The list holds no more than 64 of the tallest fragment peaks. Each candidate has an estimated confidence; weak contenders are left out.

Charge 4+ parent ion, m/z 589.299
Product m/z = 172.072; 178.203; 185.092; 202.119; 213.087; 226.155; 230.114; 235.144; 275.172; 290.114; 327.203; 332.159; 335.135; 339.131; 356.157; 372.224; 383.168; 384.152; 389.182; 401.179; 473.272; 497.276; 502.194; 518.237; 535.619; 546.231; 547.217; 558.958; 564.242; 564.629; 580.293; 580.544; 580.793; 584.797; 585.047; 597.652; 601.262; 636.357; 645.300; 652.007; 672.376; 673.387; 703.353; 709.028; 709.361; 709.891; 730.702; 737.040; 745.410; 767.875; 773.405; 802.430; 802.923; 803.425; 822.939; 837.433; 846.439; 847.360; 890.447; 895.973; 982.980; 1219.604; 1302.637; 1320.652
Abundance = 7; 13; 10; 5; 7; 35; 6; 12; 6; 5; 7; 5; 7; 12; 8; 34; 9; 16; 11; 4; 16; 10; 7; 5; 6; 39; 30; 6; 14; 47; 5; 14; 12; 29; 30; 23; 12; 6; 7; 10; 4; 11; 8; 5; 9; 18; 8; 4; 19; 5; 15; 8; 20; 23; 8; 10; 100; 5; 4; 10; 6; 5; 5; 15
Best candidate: QTGNYVSDAFNRAKETVTPKQ, 0.99
Modified residues: none
Monoisotopic mass: 2353.1662 Da
Intensity explained: 76%
Cleavages seen: 13 of 20
Protein's organism: Physcomitrium patens
Neutral mass: 2353.167 Da
Order taken from the database: Q1-T2, G3-N4, N11-K14, T16-V17, K20-Q21
Ion assignments: y2 275.172, y3 372.224, y4 473.272, y6 673.387, y7 802.430, y11^2 636.357, y12^2 709.891, y13^2 745.410, y13^3 497.276, y14^2 802.923, y14^3 535.619, y15^2 846.439, y15^3 564.629, y16^2 895.973, y16^3 597.652, y17^3 652.007, y19^3 709.028, b2 230.114, b4 401.179, b5 564.242, y15-H2O^2 837.433, b2-NH3 213.087, b4-H2O 383.168, b4-NH3 384.152, b5-H2O 546.231, b5-NH3 547.217, b6-H2O 645.300, b8-H2O 847.360, b14-H2O^2 767.875, b18-H2O^2 982.980, a2 202.119, parent-H2O^4 584.797, parent-NH3^4 585.047, int GN 172.072, int PK 226.155, int TPK 327.203, int GNY 335.135, y19^3 isotope 709.361, y14^2 isotope 803.425

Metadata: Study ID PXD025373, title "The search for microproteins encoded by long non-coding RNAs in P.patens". The analysed material came from Physcomitrium patens. Experimental condition: material: gametophore; extract: endogenous peptides. No digest: the peptides were measured without adding a protease. Acquired on Q Exactive HF with HCD.